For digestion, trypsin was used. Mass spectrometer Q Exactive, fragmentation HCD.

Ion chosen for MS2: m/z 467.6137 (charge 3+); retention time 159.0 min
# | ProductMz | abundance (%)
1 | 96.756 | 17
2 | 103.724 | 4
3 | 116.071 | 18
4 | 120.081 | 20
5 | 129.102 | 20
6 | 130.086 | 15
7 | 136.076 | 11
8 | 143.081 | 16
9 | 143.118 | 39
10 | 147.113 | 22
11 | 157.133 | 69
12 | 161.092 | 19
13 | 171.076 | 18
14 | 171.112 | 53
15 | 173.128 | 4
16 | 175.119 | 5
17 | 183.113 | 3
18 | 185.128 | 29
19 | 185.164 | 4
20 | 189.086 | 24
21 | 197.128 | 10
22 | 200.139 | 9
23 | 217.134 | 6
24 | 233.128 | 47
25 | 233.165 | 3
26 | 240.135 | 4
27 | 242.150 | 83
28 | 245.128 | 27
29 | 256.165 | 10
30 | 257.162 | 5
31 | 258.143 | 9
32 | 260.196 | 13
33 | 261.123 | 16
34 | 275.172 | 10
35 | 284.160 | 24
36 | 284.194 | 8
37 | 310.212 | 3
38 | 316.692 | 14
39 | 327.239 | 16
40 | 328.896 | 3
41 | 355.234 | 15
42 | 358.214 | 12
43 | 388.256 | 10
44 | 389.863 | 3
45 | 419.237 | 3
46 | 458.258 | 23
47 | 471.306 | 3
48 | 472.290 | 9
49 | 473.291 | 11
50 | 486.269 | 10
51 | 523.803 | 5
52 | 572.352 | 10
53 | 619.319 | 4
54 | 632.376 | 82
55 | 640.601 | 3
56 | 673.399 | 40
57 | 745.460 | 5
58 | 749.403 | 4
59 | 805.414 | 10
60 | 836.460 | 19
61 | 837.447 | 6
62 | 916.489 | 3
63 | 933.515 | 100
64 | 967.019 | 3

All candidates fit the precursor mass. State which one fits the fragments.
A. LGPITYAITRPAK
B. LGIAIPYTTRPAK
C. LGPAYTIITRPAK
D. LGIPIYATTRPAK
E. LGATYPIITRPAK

B; LGIAIPYTTRPAK.

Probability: 0.99
Ions assigned:
y1-H2O 129.10
y1-NH3 130.09
imm. Y 136.08
a2 143.12
y1 147.11
b2 171.11
y2-H2O 200.14
internal GIA 242.15
b3 284.19
a4 327.24
b4 355.23
y8-H2O²⁺ 458.26
y4 471.31
y9²⁺ 523.80
y5 572.35
internal PYTTR 619.32
y6 673.40
y7 836.46
y8-NH3 916.49
y8 933.52